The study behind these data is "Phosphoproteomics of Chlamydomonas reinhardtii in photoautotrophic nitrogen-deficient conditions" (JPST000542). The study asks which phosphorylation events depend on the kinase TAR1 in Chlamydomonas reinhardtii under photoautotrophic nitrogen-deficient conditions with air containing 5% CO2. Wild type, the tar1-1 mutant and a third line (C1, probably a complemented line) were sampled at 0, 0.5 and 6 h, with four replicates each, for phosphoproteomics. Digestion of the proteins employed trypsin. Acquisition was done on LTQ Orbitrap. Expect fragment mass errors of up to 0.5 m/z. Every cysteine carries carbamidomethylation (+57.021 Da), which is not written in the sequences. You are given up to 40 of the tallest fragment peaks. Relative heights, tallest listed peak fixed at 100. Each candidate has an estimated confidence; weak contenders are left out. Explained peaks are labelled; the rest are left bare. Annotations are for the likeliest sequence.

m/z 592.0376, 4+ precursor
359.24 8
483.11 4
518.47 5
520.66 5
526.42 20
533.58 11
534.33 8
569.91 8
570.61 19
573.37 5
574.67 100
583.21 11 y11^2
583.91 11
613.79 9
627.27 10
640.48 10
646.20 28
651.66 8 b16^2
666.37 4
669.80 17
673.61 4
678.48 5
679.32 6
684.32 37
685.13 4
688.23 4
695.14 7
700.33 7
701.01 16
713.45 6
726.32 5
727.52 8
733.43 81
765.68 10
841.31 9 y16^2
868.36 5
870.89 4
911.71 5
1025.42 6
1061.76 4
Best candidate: AAGGGAASAAAEAMLTPGSSVLSMMR [possible, 60%]
Observed mass: 2364.121 Da